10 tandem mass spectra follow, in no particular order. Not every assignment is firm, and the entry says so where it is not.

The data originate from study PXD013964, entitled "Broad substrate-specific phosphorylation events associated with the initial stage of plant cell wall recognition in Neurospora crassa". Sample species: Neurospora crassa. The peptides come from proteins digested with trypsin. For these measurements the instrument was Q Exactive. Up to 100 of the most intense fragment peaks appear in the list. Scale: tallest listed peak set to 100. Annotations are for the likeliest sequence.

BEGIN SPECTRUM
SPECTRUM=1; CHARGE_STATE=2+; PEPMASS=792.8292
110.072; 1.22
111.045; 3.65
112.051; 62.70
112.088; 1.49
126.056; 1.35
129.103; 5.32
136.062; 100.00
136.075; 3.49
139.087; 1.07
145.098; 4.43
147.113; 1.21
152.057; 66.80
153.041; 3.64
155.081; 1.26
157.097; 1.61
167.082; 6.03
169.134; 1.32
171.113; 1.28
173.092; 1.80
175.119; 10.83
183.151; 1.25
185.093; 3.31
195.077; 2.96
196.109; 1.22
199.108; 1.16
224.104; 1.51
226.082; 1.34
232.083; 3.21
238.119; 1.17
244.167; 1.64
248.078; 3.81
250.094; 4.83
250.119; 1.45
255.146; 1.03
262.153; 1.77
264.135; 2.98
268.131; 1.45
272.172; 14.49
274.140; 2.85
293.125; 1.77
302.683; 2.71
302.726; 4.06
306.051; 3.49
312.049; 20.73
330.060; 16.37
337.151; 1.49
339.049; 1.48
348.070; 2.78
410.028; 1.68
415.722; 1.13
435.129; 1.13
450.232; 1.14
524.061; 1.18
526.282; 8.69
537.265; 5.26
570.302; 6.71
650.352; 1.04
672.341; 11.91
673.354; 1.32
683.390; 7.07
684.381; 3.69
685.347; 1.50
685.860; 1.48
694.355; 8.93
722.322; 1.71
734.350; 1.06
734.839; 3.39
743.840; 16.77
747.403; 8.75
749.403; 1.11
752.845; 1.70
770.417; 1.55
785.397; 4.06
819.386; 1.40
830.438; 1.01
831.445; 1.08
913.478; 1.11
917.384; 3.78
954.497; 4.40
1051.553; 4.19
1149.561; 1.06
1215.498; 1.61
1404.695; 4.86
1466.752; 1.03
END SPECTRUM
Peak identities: y1 at 175.119; y11^2+ at 526.282; y7 at 683.390; y10 at 954.497; y11 at 1051.553; y2 at 262.153; y8 at 770.417; immonium R-NH3 at 112.088; b3-H3PO4 at 268.131; b4-H3PO4 at 435.129
Interpretation: TS(ph)PS(ph)PPSSPGPAVSR as its M+1 isotope [low, 55%] / T(ph)SPS(ph)PPSSPGPAVSR as its M+1 isotope [very low, 15%]
The peaks do not settle the modification site.

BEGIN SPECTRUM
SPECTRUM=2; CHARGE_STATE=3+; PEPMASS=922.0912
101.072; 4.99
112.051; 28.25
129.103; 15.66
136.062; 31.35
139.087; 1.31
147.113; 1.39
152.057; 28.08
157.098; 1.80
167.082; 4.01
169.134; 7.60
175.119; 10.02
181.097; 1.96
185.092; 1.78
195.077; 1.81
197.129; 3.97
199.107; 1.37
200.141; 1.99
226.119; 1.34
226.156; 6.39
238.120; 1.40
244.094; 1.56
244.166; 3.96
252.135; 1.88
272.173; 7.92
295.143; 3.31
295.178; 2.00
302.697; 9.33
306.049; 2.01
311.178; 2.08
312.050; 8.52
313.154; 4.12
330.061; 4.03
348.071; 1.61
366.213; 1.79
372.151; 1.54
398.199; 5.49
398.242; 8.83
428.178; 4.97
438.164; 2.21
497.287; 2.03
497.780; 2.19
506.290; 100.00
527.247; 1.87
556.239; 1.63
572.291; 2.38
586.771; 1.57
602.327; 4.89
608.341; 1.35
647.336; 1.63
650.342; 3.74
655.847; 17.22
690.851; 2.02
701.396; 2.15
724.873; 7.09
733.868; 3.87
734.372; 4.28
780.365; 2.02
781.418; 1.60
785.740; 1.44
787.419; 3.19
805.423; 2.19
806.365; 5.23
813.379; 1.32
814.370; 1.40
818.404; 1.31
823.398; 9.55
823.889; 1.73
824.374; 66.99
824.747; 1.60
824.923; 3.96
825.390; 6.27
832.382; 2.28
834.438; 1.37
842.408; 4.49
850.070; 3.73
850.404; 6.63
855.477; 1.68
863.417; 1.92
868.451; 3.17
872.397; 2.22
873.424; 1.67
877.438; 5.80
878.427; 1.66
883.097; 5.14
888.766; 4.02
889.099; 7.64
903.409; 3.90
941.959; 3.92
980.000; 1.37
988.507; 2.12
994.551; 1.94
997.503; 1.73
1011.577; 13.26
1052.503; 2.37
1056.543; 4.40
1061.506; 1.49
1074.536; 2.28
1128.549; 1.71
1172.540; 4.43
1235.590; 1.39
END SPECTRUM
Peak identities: y10^2+ at 506.290; y13^2+ at 655.847; y10 at 1011.577; y1 at 175.119; precursor-H3PO4^3+ at 889.099; a2 at 169.134; immonium Q at 101.072; PSQD internal at 428.178; y6 at 602.327; y15-H3PO4^2+ iso1 at 734.372; PSQ internal at 313.154; b2 at 197.129; y15-H3PO4^2+ at 733.868; PSQ-H2O internal at 295.143; y10-NH3^2+ at 497.780; y7 at 701.396; y10-H2O^2+ at 497.287; y10-NH3 at 994.551; b5 at 527.247; PSQDQ internal at 556.239; y13-NH3^2+ at 647.336; QDQ internal at 372.151
Interpretation: VPSQDQQESSLSS(ph)PSDPGRVPAATSR as its M+1 isotope [moderate, 70%] / VPSQDQQESSLS(ph)SPSDPGRVPAATSR as its M+1 isotope [very low, 15%]
The peaks do not settle the modification site.

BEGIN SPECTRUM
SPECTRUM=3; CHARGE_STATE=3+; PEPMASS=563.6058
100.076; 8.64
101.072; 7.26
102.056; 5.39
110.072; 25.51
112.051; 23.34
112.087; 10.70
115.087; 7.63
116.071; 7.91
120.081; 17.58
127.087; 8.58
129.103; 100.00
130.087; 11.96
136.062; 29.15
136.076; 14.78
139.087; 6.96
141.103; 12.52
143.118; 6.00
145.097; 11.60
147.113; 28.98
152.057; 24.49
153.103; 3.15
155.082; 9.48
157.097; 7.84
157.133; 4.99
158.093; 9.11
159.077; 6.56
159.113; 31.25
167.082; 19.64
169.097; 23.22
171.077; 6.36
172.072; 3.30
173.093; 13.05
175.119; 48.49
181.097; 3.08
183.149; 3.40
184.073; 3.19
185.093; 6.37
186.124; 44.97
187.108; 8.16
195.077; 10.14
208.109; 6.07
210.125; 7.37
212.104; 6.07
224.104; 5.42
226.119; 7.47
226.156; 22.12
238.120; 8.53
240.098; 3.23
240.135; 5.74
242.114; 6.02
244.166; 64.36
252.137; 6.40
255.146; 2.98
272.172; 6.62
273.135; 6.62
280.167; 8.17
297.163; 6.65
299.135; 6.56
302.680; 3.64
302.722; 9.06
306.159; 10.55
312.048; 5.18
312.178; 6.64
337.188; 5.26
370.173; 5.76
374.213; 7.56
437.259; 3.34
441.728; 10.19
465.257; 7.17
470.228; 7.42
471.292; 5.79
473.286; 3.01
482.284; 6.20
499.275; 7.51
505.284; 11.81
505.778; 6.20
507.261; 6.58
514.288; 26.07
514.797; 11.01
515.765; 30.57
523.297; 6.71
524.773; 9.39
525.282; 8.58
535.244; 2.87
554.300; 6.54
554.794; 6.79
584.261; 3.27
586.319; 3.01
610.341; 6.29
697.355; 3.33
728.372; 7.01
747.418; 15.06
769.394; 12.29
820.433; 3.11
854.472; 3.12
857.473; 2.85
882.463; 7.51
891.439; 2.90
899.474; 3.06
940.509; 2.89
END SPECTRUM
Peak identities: no assignments
Interpretation: no reliable match

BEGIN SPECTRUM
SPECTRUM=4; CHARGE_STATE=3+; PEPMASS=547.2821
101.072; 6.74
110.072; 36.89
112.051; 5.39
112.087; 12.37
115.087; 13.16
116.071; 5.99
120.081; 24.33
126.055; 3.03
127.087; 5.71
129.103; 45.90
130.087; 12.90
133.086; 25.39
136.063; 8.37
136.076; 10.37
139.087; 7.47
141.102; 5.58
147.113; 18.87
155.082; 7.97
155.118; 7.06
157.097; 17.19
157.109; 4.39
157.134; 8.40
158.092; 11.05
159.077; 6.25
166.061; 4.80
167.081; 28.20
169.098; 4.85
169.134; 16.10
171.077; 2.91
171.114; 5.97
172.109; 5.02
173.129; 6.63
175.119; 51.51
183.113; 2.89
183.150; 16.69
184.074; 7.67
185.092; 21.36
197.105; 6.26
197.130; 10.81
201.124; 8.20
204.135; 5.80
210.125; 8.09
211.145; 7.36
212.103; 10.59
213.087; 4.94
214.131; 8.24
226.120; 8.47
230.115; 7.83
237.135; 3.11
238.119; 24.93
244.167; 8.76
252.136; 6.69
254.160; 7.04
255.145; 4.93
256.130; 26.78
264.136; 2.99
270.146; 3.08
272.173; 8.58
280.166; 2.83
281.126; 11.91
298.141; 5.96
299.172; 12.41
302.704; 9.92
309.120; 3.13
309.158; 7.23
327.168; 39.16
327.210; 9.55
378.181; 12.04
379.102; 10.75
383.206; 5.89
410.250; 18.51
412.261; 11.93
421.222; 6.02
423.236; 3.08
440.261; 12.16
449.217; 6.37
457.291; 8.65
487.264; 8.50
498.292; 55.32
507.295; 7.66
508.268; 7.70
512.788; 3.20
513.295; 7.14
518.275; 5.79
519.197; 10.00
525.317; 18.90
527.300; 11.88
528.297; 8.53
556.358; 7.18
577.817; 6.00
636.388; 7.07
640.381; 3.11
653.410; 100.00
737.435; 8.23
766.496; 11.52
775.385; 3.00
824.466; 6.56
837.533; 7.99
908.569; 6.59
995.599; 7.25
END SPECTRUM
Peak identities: y1 at 175.119; immonium R-NH3 at 112.087; y4 at 440.261; y5 at 527.300; y1-NH3 at 158.092; b3 at 212.103; y7 at 737.435; b2 at 155.082; b6-H3PO4 at 508.268; y8 at 824.466; a2 at 127.087; y3^2+ at 172.109; y5-H2O^2+ at 255.145; y1-H2O at 157.109; y6 at 640.381; y4-NH3 at 423.236
Interpretation: PGGARS(ph)PISPISPPAR [moderate, 80%] / PGGARSPIS(ph)PISPPAR [very low, 5%]
The peaks do not settle the modification site.

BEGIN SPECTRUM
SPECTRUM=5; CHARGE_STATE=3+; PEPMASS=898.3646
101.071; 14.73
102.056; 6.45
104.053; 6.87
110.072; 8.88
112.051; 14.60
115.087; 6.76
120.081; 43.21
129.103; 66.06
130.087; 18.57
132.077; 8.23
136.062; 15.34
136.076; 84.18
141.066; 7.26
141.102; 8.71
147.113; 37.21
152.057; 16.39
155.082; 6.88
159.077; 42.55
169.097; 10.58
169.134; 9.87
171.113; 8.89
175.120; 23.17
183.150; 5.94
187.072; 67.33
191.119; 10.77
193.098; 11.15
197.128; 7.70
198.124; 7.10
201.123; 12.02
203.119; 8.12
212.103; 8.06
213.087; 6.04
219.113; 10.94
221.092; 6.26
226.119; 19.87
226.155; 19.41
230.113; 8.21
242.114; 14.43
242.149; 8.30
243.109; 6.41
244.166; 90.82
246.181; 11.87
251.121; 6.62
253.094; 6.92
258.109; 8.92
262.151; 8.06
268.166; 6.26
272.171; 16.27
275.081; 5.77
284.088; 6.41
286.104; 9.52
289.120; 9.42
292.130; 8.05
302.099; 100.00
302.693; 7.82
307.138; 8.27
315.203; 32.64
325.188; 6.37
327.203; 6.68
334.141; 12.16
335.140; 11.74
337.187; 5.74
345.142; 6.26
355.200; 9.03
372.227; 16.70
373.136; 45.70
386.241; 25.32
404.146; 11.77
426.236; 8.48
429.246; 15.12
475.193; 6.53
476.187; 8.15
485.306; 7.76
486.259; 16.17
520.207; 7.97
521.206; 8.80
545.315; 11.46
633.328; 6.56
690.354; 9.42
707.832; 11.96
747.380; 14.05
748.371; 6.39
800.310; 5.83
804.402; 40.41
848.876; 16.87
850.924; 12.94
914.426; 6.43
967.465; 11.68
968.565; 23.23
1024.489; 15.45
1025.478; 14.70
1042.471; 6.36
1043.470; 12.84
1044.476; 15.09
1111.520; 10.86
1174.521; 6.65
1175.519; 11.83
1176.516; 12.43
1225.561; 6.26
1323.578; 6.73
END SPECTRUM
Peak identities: immonium Y at 136.076; y1-H2O at 129.103; immonium F at 120.081; y9 at 804.402; y1 at 147.113; y1-NH3 at 130.087; y3 at 372.227; y11 at 1024.489; y4 at 429.246; immonium Q at 101.071; y8 at 747.380; y10 at 967.465; y12 at 1111.520; y7 at 690.354; y3-NH3 at 355.200; GGP internal at 212.103; y13 at 1225.561; b2 at 275.081
Interpretation: NC(cam)SKGGASY(ph)GGGYQNSGYGGGFGGPQK as its M+1 isotope [very low, 30%] / NC(cam)SKGGAS(ph)YGGGYQNSGYGGGFGGPQK as its M+1 isotope [very low, 25%] / NC(cam)S(ph)KGGASYGGGYQNSGYGGGFGGPQK as its M+1 isotope [very low, 20%] / NC(cam)SKGGASYGGGY(ph)QNSGYGGGFGGPQK as its M+1 isotope [very low, 15%]
The peaks do not settle the modification site.

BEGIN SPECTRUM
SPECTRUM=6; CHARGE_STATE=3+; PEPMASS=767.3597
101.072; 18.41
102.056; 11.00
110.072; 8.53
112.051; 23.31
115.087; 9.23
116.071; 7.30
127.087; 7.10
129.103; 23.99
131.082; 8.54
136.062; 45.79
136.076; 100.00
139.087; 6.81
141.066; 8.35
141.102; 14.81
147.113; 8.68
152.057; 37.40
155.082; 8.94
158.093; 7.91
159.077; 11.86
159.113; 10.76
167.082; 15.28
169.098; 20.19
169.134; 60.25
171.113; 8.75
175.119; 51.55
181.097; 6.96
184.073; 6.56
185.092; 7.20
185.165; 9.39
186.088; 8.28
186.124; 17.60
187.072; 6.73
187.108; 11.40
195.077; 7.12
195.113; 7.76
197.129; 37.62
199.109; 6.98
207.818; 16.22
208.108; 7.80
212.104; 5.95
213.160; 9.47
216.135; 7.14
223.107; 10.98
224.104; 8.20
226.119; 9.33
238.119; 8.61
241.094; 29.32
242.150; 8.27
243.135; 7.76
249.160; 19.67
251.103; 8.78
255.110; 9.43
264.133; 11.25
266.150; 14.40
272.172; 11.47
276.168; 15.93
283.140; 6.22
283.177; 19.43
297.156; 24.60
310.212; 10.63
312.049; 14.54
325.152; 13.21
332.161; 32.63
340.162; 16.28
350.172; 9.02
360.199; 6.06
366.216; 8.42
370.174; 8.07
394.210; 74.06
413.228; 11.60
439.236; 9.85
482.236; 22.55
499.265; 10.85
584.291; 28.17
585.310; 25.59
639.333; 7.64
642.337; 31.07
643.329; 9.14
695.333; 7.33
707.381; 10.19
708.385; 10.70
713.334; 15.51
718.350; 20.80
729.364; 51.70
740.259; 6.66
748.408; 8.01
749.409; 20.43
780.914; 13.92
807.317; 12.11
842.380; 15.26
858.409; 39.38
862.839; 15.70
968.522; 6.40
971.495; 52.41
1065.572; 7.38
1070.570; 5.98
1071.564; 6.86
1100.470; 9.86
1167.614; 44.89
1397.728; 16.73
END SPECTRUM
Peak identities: PPAQ internal at 394.210; y9 at 971.495; y7 at 729.364; y1 at 175.119; y11 at 1167.614; y8 at 858.409; y6 at 642.337; b3-H2O at 241.094; y5 at 585.310; PAQ internal at 297.156; immonium Q at 101.072; b4-H2O at 340.162; PPA internal at 266.150; y15^2+ at 780.914; immonium E at 102.056; PVL internal at 310.212; SGPQ internal at 370.174; y1-NH3 at 158.093; y12-H2O^2+ at 639.333; y10 iso1 at 1071.564; b7 at 740.259; GPQ internal at 283.140; y3 at 360.199; y10 at 1070.570
Interpretation: NGSVSNT(ph)PPAQPVLESGPQNAR [low, 45%] / NGS(ph)VSNTPPAQPVLESGPQNAR [very low, 30%] / NGSVS(ph)NTPPAQPVLESGPQNAR [very low, 10%]
The peaks do not settle the modification site.

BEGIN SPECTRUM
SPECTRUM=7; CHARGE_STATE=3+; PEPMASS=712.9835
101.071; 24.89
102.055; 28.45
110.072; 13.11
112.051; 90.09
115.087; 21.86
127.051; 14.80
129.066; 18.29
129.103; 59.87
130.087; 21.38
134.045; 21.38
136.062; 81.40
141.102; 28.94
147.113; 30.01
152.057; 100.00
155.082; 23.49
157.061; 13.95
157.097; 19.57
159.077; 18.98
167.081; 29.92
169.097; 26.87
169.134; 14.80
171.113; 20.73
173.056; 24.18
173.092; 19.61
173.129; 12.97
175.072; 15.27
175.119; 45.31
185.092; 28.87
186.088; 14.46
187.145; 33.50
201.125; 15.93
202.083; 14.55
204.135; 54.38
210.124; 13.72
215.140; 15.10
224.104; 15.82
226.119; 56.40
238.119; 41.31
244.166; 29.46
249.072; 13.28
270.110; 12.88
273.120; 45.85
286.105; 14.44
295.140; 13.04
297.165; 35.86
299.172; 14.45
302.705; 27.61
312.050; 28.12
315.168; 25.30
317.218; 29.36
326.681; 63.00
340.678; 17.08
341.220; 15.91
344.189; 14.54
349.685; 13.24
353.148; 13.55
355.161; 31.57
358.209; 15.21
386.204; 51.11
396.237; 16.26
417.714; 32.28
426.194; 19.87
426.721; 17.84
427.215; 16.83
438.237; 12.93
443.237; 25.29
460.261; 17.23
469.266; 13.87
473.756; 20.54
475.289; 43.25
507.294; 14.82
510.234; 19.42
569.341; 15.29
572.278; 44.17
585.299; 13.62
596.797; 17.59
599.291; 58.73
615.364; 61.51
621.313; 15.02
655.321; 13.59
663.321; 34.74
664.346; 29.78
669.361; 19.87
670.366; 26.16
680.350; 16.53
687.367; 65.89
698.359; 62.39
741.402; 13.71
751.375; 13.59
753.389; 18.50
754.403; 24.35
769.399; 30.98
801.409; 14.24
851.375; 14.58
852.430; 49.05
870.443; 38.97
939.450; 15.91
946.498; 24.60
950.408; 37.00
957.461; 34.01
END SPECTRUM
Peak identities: y7 at 687.367; b7-H3PO4 at 698.359; y1-H2O at 129.103; b6-H3PO4 at 599.291; y2 at 204.135; y5 at 475.289; b9-H3PO4 at 870.443; b9-H2O at 950.408; y10-H3PO4 at 957.461; b8-H3PO4 at 769.399; y1 at 147.113; y3 at 317.218; y7-H2O iso1 at 670.366; b4 at 443.237; y1-NH3 at 130.087; y7-H2O at 669.361; y4-NH3^2+ at 201.125; y7^2+ at 344.189; y8 at 801.409; b7-H3PO4^2+ at 349.685; PDG internal at 270.110
Interpretation: RNTASS(ph)VATLS(ph)SNPDGTLGK as its M+1 isotope [low, 50%] / RNTAS(ph)SVATLS(ph)SNPDGTLGK as its M+1 isotope [very low, 35%]
The peaks do not settle the modification site.

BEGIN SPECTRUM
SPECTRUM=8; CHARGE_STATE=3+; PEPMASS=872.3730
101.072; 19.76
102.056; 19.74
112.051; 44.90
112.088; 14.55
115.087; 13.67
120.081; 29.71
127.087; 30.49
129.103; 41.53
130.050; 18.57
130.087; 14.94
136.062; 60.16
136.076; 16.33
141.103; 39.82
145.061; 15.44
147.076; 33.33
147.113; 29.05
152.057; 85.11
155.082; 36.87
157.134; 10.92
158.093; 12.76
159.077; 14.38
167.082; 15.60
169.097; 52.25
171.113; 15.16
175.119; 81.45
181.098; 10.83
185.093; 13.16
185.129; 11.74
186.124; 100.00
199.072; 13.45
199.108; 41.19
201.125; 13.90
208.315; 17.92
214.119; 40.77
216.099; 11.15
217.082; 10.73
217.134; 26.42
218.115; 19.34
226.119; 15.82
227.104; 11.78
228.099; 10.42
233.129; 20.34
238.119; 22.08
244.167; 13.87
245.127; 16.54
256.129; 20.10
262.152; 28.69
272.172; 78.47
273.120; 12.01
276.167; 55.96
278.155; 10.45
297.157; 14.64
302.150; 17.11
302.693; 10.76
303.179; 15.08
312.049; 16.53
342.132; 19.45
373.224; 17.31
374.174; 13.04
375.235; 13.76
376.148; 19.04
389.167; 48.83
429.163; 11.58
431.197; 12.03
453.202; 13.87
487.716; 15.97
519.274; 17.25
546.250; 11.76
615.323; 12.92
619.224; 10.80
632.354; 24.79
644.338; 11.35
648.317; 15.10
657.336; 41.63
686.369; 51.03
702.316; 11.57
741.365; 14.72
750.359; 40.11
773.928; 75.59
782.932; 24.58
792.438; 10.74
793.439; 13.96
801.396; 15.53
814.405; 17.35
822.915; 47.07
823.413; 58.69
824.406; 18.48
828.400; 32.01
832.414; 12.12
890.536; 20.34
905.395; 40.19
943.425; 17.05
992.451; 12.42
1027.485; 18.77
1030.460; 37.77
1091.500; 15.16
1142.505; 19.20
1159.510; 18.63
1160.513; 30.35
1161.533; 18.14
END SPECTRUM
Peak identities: y1 at 175.119; y7 at 905.395; y10 at 1160.513; immonium Q at 101.072; immonium E at 102.056; y10-H2O at 1142.505; y4 at 519.274; y8-H2O^2+ at 487.716; b2 at 145.061; y5 at 648.317; immonium R-NH3 at 112.088; y7^2+ at 453.202; y1-NH3 at 158.093
Interpretation: SGINT(ph)PDTDSLSGQPASPC(cam)EAC(cam)LR as its M+2 isotope [very low, 35%] / SGINTPDTDSLSGQPAS(ph)PC(cam)EAC(cam)LR as its M+2 isotope [very low, 20%]
The peaks do not settle the modification site.

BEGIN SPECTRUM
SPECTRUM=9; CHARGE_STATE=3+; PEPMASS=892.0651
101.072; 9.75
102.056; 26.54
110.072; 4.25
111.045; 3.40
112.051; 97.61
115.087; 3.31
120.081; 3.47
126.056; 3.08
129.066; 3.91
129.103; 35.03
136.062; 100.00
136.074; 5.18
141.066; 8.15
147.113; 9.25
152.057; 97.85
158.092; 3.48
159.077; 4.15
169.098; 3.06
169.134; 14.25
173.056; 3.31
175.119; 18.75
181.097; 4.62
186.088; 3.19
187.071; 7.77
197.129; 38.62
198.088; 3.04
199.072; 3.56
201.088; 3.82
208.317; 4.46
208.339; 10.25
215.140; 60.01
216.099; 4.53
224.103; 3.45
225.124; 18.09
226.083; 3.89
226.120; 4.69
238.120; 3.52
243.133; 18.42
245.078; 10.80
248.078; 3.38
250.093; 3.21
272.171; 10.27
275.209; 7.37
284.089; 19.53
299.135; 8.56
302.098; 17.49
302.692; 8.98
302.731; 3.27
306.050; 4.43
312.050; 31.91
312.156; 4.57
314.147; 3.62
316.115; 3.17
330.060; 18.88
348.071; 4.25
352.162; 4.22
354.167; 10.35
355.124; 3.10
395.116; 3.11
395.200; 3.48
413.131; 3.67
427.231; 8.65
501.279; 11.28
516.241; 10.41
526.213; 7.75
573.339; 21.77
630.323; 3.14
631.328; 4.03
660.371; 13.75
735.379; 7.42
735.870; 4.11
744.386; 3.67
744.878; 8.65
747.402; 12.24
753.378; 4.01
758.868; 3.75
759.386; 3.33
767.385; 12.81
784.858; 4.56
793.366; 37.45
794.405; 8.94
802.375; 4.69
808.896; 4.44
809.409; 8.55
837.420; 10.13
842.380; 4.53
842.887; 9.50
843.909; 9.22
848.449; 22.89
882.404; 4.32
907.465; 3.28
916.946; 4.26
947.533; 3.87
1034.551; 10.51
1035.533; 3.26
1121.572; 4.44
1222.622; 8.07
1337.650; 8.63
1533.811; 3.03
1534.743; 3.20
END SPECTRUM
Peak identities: a2 at 215.140; y1-H2O at 129.103; a1 at 102.056; y8 at 848.449; y5 at 573.339; EGD-H2O internal at 284.089; b2 at 243.133; b2-H2O at 225.124; EGD internal at 302.098; y6 at 660.371; y15^2+ at 767.385; y7 at 747.402; y10 at 1034.551; b3-H2O at 354.167; y17-H3PO4^2+ at 837.420; y1 at 147.113; PSNK internal at 427.231; y13 at 1337.650; PSN internal at 299.135; y12 at 1222.622; b5-H2O at 526.213; y2 at 275.209; PVD internal at 312.156; GTG internal at 216.099; y16-H3PO4^2+ at 808.896; y11 at 1121.572; y9 at 947.533; y15-NH3^2+ at 758.868; DEA internal at 316.115; GTG-H2O internal at 198.088
Interpretation: ELEGDEAGTGT(ph)PVDTSSVTSSPSNKK as its M+1 isotope [very high, 98%]

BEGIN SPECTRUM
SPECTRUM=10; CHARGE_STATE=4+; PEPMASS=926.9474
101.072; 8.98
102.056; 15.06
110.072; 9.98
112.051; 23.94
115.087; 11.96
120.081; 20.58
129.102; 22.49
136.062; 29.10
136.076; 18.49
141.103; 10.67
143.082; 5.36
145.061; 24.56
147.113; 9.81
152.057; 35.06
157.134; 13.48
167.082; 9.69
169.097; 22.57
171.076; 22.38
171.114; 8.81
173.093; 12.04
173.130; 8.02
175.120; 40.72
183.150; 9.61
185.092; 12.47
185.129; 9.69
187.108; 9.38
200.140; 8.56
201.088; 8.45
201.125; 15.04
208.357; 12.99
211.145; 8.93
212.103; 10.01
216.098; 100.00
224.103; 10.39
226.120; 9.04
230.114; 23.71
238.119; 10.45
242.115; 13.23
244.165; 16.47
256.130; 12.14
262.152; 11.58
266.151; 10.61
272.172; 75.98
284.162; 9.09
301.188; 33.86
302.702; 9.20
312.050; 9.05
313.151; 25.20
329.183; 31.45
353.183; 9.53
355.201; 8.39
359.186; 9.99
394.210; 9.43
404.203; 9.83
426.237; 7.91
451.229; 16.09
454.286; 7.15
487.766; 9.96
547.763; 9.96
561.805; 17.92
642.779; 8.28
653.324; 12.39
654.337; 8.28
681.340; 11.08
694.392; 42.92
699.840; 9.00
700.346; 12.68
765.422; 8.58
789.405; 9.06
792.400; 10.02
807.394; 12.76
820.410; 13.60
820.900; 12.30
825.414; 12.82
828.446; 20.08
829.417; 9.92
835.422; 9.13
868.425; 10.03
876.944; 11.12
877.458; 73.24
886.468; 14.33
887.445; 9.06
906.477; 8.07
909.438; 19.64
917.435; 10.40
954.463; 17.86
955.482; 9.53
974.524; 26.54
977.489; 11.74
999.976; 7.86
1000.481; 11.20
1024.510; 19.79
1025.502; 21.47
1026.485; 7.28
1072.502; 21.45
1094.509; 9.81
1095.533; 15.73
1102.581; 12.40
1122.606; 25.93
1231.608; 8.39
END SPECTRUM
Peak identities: b3 at 216.098; y2 at 272.172; y8-H3PO4 at 877.458; y1 at 175.120; a4 at 301.188; b4 at 329.183; y9-H3PO4 at 974.524; b2 at 145.061; y9 at 1072.502; immonium E at 102.056; y11-H3PO4 at 1102.581; PAS internal at 256.130; PPA internal at 266.151; PAS-H2O internal at 238.119; immonium H at 110.072; y9-H3PO4^2+ at 487.766; PPAS internal at 353.183; b10-H2O at 835.422; GAP internal at 226.120; immonium Q at 101.072; b5 at 426.237; y4-H3PO4 at 454.286
Interpretation: SGAIPPASTAQTAEASVSTTTVTTGSQGAPGTHQLS(ph)PR as its M+2 isotope [moderate, 80%] / SGAIPPASTAQTAEASVSTTTVTTGSQGAPGT(ph)HQLSPR as its M+2 isotope [very low, 5%]
The peaks do not settle the modification site.